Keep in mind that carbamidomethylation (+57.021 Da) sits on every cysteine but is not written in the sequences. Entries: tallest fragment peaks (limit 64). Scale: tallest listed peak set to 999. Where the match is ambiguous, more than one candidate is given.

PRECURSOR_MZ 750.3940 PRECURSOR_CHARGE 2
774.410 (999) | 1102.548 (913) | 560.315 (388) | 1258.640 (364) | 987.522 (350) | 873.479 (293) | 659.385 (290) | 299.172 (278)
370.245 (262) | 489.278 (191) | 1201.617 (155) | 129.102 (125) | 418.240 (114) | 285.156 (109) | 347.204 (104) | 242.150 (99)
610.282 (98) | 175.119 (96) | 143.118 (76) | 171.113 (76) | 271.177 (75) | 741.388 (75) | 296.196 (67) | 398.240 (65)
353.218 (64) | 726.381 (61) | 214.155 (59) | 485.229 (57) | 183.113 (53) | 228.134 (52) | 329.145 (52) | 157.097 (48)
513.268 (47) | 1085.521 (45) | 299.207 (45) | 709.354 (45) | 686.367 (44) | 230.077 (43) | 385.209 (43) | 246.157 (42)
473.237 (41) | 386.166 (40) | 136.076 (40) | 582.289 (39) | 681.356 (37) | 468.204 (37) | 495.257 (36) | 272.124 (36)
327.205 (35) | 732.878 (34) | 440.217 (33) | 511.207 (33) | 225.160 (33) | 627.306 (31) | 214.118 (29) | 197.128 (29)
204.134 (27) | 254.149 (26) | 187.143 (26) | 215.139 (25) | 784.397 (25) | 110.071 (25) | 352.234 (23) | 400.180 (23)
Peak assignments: 175.119: y1 +R, 246.157: y2 +A, 347.204: y3 +T, 418.240: y4 +A, 489.278: y5 +A, 560.315: y6 +A, 659.385: y7 +V, 774.410: y8 +D, 873.479: y9 +V, 987.522: y10 +N, 1102.548: y11 +D, 1201.617: y12 +V, 1258.640: y13 +G, 686.367: y14++ +I, 242.150: b3 +AGI, 299.172: b4 +G, 398.240: b5 +V, 513.268: b6 +D, 627.306: b7 +N, 726.381: b8 +V, 1085.521: y11-NH3, 495.257: b6-H2O, 610.282: b7-NH3, 709.354: b8-NH3, 214.155: a3, 271.177: a4, 370.245: a5, 741.388: p-H2O++, 129.102: int GV-CO, 143.118: int GI-CO, 157.097: int GV, 171.113: int GI, 214.118: int NV, 228.134: int GIG, 230.077: int DN, 272.124: int GVD, 327.205: int GIGV, 329.145: int VDN, 385.209: int IGVD, 386.166: int GVDN
Proposed peptide: AGIGVDNVDVAAATAR, confident, 99%
Elemental formula: C62H106N20O23 | Error: -0.3 ppm | Share of listed intensity explained: 87% | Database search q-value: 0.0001 | Neutral mass: 1498.773 Da | Order taken from the database: A1-G2

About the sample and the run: The sample derives from Methylocystis hydrogenophila. Conditions of this sample: strain: SC2; material: cells. Digest: trypsin. Measurements were performed with Q Exactive as the instrument.